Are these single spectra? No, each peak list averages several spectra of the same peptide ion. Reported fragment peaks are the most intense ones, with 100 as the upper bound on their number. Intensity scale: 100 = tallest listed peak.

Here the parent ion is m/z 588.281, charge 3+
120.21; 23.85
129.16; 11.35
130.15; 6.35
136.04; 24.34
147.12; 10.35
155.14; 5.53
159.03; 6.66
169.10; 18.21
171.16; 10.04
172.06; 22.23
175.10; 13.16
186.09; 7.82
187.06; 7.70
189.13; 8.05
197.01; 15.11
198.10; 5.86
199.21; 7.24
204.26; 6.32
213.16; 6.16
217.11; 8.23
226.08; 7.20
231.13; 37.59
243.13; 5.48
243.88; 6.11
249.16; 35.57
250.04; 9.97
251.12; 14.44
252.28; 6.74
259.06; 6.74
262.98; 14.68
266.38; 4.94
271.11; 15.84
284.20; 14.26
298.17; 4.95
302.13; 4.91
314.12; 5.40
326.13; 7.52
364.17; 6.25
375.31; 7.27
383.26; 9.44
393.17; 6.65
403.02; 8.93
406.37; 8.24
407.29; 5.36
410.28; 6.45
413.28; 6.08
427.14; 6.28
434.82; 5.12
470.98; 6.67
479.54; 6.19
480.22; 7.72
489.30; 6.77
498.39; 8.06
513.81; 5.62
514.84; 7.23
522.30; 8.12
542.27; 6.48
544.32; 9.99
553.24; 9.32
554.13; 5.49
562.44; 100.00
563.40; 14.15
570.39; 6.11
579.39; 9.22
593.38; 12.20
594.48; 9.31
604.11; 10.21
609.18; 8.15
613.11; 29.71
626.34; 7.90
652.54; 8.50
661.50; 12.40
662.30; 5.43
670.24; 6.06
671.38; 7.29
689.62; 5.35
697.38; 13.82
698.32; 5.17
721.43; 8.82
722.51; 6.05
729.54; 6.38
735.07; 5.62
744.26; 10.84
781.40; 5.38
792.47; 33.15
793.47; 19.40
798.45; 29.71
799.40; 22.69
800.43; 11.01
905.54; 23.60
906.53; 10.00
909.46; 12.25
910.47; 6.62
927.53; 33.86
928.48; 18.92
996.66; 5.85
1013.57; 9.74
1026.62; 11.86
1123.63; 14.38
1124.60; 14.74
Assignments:
  147.12 y1
  284.20 y2
  383.26 y3
  498.39 y4
  626.34 y5
  697.38 y6
  798.45 y7
  927.53 y8
  1026.62 y9
  513.81 y9²⁺
  1123.63 y10
  562.44 y10²⁺
  613.11 y11²⁺
  129.16 y1-H2O
  781.40 y7-NH3
  909.46 y8-H2O
  661.50 y12-H2O²⁺
  249.16 a2
  120.21 imm(F)
  698.32 y6 iso1
  928.48 y8 iso1
Top hit: EFFDTPVETAQDVHK (high, 99%)
Stretches of unproven order: E1-D4

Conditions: Organism(s): Escherichia coli. Fragmentation = HCD. The fragment scans are low resolution (about ±0.5 m/z).